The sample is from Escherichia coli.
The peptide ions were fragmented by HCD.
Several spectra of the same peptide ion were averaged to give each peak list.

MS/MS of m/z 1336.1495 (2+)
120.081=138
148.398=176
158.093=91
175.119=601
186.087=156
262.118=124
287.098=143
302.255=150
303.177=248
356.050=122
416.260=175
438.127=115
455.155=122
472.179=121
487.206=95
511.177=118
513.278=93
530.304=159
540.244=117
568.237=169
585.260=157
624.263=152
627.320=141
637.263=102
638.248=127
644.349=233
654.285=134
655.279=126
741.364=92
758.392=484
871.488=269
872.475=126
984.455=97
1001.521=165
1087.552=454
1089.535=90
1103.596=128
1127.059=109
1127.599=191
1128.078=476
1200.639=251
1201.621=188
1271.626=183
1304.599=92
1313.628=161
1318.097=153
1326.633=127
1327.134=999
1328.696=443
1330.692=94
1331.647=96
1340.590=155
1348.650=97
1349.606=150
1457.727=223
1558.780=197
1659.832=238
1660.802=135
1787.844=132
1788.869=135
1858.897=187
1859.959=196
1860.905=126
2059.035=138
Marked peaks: 158.09 a2, 175.12 y1, 186.09 b2, 287.10 internal NDG, 303.18 y2, 416.26 y3, 455.16 b5-NH3, 472.18 b5, 513.28 y4-NH3, 530.30 y4, 568.24 b6-NH3, 585.26 b6, 627.32 y5-NH3, 644.35 y5, 741.36 y6-NH3, 758.39 y6, 871.49 y7, 1087.55 y9, 1200.64 y10, 1327.13 precursor-H2O^2, 1328.70 y12, 1457.73 y13, 1558.78 y14, 1659.83 y15, 1858.90 y17
Peptide call: NANDGIS[Formyl]LAQTTEGALSEINNNLQR
ID confidence: 0.95
PTMs: formylation on S7
Elemental formula: C108H179N35O44
Calculated monoisotopic mass: 2670.2845 Da
Explained intensity: 54%
Backbone bonds with an ion: 17 of 24